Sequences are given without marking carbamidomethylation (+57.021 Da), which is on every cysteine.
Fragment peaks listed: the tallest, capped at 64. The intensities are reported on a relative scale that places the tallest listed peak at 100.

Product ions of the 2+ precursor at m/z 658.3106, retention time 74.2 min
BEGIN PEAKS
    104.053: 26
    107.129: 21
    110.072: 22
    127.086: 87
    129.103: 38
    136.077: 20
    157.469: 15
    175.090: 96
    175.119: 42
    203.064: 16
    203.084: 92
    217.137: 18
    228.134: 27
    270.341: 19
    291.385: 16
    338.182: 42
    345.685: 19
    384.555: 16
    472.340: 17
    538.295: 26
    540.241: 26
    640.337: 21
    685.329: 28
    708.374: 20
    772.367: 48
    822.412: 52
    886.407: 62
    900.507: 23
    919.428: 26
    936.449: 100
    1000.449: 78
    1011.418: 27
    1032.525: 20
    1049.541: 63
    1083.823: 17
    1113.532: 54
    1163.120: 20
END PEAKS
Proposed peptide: AMLNNSM(+15.99)SLYR
Assignment confidence: confident, 99%
Calculated mass: 1314.6060 Da; Intensity explained: 63%; Bonds covered: 8 of 10; Protein match: Succinate dehydrogenase [ubiquinone] iron-sulfur subunit, mitochondrial (SDH2, P21801); Location: 225-235; Organism: Saccharomyces cerevisiae; Order taken from the database: A1-M2, S8-L9
Fragment annotation:
BEGIN PEAKS
    104.053: 26 imm(M)
    107.129: 21 n/a
    110.072: 22 n/a
    127.086: 87 n/a
    129.103: 38 n/a
    136.077: 20 imm(Y)
    157.469: 15 n/a
    175.090: 96 a2
    175.119: 42 y1
    203.064: 16 n/a
    203.084: 92 b2
    217.137: 18 n/a
    228.134: 27 internal LN
    270.341: 19 n/a
    291.385: 16 n/a
    338.182: 42 y2
    345.685: 19 n/a
    384.555: 16 n/a
    472.340: 17 n/a
    538.295: 26 y4
    540.241: 26 n/a
    640.337: 21 n/a
    685.329: 28 y5
    708.374: 20 n/a
    772.367: 48 y6
    822.412: 52 y7-CH4SO
    886.407: 62 y7
    900.507: 23 n/a
    919.428: 26 n/a
    936.449: 100 y8-CH4SO
    1000.449: 78 y8
    1011.418: 27 n/a
    1032.525: 20 n/a
    1049.541: 63 y9-CH4SO
    1083.823: 17 n/a
    1113.532: 54 y9
    1163.120: 20 n/a
END PEAKS

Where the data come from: Taxon: Saccharomyces cerevisiae. The sample: material: mitochondria. Cleavage enzyme: trypsin. Note that the instrument was Orbitrap Exploris 480.